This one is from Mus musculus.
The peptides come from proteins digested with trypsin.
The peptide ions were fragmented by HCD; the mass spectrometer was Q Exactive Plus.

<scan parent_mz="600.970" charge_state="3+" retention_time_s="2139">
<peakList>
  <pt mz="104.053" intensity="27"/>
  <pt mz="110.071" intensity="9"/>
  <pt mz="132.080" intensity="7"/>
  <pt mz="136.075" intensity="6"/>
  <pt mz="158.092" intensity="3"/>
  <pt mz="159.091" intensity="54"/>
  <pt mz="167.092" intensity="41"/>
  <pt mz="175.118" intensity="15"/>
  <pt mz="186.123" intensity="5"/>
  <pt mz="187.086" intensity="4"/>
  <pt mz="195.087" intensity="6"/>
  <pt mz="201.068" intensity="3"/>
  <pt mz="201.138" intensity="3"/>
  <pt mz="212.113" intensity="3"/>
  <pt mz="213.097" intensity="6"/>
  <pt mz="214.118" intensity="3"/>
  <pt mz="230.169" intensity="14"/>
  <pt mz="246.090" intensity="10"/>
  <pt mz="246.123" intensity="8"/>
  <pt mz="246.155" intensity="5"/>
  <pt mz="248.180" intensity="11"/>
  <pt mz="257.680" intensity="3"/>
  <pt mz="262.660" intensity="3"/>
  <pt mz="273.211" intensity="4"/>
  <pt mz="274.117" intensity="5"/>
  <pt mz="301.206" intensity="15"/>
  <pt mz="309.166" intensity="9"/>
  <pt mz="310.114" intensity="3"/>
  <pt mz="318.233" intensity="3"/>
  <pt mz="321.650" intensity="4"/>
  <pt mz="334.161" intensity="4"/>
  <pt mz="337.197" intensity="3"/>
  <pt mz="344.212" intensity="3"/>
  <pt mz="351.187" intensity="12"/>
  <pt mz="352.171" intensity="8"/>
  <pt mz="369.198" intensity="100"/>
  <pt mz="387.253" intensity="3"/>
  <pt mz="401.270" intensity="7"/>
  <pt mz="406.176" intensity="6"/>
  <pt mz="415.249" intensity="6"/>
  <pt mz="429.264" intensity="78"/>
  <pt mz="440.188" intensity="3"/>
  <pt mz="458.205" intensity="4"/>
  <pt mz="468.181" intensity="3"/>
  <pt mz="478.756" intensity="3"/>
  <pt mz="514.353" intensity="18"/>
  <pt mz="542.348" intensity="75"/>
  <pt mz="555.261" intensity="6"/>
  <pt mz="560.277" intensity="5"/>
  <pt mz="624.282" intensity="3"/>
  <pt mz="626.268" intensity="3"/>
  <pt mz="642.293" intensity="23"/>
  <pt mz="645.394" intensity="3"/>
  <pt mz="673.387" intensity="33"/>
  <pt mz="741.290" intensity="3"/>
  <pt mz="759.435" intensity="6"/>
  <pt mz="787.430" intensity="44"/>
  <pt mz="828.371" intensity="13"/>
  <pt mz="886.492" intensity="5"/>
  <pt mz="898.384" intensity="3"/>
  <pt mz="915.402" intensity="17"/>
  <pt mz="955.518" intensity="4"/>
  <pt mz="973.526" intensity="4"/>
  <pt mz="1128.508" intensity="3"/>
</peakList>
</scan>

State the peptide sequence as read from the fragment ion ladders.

Precursor neutral mass is 1799.888 Da (m/z 600.970, charge state 3+).

Start at 19.018 (water plus a proton) and follow the y series from the C-terminus:
y1 175.118: +156.100 = R
y2 369.198: +194.080 = H(+57.02)
y(n) 555.261: +186.063 = maybe W, or A + D, or E + G; order not shown
y(n) 642.293: +87.032 = S
y(n) 828.371: +186.078 = W
y(n) 915.402: +87.031 = S
y(n) 1128.508: +213.106 = maybe G + R, or N + V; order not shown
From the final y ion to the whole peptide (MH+): 672.39 = a gap of unknown composition

b series, read from the N-terminus, beginning at a proton (1.007):
b1 301.206: +300.199 = A with the terminal +229.16
b2 429.264: +128.058 = Q
b3 542.348: +113.084 = L/I
b4 673.387: +131.039 = M
b5 787.430: +114.043 = N
b6 886.492: +99.062 = V
b7 973.526: +87.034 = S

Result: [+229.1629]-AQLMNVSWS[186.063]H[+57.0215]R, incomplete where a mass is shown. Any L could be I.

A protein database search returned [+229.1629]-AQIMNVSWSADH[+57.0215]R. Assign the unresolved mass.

186.063 = AD (calculated 186.064)
The peptide's calculated mass is 1799.894 Da.

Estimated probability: 0.90
Peaks accounted for: 369.198 -> y2; 429.264 -> b2; 542.348 -> b3; 159.091 -> imm. W; 787.430 -> b5; 673.387 -> b4; 104.053 -> imm. M; 642.293 -> y5; 514.353 -> a3; 915.402 -> y7; 301.206 -> b1; 175.118 -> y1; 230.169 -> cleaved tag; 828.371 -> y6; 351.187 -> y2-H2O; 246.090 -> internal MN; 110.071 -> imm. H; 352.171 -> y2-NH3; 246.123 -> internal SW-CO; 401.270 -> a2; 759.435 -> a5; 555.261 -> y4; 406.176 -> y6-NH3++; 274.117 -> internal SW; 886.492 -> b6; 186.123 -> internal NV-CO; 273.211 -> a1; 321.650 -> y5++; 973.526 -> b7; 955.518 -> b7-H2O; 458.205 -> y7++; 898.384 -> y7-NH3; 310.114 -> internal DH[+57.0215]; 645.394 -> a4; 158.092 -> y1-NH3; 468.181 -> internal SADH[+57.0215]; 214.118 -> internal NV; 624.282 -> y5-H2O; 1128.508 -> y9